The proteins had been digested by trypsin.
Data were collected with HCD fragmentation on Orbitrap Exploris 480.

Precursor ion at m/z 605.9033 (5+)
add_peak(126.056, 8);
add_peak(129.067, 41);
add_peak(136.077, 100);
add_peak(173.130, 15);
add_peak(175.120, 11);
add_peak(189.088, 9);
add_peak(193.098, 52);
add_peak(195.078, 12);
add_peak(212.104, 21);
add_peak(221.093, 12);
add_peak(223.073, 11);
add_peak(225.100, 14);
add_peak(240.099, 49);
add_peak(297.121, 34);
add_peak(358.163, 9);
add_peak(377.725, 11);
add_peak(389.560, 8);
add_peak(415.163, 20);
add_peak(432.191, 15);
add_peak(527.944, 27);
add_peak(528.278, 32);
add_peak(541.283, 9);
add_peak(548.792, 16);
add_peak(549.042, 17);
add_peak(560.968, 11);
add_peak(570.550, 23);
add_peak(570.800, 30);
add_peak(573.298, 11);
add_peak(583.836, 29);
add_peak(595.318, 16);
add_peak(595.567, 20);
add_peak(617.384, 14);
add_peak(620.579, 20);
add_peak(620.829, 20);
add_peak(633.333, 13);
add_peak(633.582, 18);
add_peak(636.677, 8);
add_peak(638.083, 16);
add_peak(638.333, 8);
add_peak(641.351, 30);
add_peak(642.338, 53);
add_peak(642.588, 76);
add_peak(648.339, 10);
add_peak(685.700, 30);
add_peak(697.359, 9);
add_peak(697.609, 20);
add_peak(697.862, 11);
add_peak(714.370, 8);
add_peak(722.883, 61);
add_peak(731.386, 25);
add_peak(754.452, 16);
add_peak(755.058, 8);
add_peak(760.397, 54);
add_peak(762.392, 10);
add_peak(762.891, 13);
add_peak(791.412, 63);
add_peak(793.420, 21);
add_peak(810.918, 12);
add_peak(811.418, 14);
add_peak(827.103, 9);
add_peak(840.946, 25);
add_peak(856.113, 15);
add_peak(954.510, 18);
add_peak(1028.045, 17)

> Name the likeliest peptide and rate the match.
  (pyro)-QQGYSTVSHFNIVHYDC(cam)HLAAVRLAR (very strong)

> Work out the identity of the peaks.
175.12 → y1 +R
583.84 → y10++
389.56 → y10+++
641.35 → y11++ +D
722.88 → y12++ +Y
791.41 → y13++ +H
527.94 → y13+++
840.95 → y14++ +V
560.97 → y14+++
954.51 → y16++ +NI
636.68 → y16+++
1028.05 → y17++ +F
685.70 → y17+++
731.39 → y18+++ +H
760.40 → y19+++ +S
793.42 → y20+++ +V
827.10 → y21+++ +T
856.11 → y22+++ +S
240.10 → b2 +(pyro)-QQ
297.12 → b3 +G
714.37 → y12-NH3++
223.07 → b2-NH3
212.10 → a2
189.09 → ST internal
193.10 → GY-CO internal
221.09 → GY internal
225.10 → SH internal
136.08 → imm. Y
528.28 → y13+++ isotope